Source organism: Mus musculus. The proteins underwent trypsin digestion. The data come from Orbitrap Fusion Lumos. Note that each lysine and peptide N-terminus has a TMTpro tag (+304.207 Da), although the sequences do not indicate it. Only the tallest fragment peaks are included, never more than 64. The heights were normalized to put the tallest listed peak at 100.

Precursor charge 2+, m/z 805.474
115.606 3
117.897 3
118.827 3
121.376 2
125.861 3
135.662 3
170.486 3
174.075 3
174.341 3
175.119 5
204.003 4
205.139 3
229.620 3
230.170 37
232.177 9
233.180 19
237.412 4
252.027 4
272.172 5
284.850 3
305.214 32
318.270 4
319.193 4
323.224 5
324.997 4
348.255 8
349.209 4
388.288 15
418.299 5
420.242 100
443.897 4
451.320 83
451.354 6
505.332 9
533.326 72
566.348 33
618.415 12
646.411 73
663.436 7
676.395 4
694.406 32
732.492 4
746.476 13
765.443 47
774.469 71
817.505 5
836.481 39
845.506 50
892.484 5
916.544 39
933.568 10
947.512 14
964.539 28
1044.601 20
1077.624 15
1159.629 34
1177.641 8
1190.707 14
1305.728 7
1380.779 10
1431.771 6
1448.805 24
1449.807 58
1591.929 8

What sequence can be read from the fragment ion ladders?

The precursor ion (m/z 805.474, charge 2+) has a neutral mass of 1608.933 Da.

For the y series, read from the C-terminus and start from water plus a proton (19.018):
y1 451.320: +432.302 = K(+304.21)
y2 566.348: +115.028 = D
y3 694.406: +128.058 = Q
y4 765.443: +71.037 = A
y5 836.481: +71.038 = A
y6 964.539: +128.058 = Q
y7 1077.624: +113.085 = L/I
y8 1190.707: +113.083 = L/I
Step from the final y ion to the whole peptide (MH+): 419.23 = D with the terminal +304.21

b ladder (N-terminus first), start = proton (1.007):
b1 420.242: +419.235 = D with the terminal +304.21
b2 533.326: +113.084 = L/I
b3 646.411: +113.085 = L/I
b4 774.469: +128.058 = Q
b5 845.506: +71.037 = A
b6 916.544: +71.038 = A
b7 1044.601: +128.057 = Q
b8 1159.629: +115.028 = D
How far from the last b ion to MH+ minus water? 432.30 = K(+304.21)

We match the spectrum to DLLQAAQDK, calculated mass 1608.933 Da. Telling L from I takes more than these masses.

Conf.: 0.99
Marked peaks:
305.214,intact tag
420.242,b1+
451.320,y1+
505.332,a2+
533.326,b2+
566.348,y2+
618.415,a3+
646.411,b3+
676.395,y3-H2O+
694.406,y3+
746.476,a4+
765.443,y4+
774.469,b4+
836.481,y5+
845.506,b5+
916.544,b6+
947.512,y6-NH3+
964.539,y6+
1044.601,b7+
1077.624,y7+
1159.629,b8+
1190.707,y8+